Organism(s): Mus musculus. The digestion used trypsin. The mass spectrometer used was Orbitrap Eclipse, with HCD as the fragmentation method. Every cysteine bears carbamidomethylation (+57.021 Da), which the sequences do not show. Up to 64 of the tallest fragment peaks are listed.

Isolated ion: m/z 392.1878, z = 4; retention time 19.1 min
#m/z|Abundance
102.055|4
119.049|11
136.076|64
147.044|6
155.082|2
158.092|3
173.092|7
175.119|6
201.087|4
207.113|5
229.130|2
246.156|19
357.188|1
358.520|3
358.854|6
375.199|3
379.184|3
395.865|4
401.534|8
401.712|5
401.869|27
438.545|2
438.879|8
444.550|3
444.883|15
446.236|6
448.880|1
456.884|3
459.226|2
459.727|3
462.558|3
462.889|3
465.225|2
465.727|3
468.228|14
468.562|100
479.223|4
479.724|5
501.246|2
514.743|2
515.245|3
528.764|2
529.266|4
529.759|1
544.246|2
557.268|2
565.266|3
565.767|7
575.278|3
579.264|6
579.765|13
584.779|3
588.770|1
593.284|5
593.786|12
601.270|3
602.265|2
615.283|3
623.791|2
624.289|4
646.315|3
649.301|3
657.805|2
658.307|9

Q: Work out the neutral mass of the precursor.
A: M = (m/z − 1.00728) × 4 = 1564.722 Da.

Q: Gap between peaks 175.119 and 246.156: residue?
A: A difference of 71.037 is observed; it matches alanine (A), residue mass 71.037.

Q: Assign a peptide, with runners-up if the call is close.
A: YAEERDRAEAEAR
Confidence in the match: 99%
Close rivals: n/a

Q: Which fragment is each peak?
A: y1 175.12; y2 246.16; y3 375.20; y4 446.24; y5 575.28; y6 646.32; y7^2 401.71; y8^2 459.23; y9^3 358.52; y10^3 401.53; y11^3 444.55; y12^3 468.23; b5 649.30; y1-NH3 158.09; y2-NH3 229.13; y3-H2O 357.19; y5-H2O 557.27; y9-NH3^2 528.76; y10-NH3^2 593.28; y11-NH3^2 657.81; a2 207.11; immonium E 102.06; immonium Y 136.08

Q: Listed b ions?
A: b5.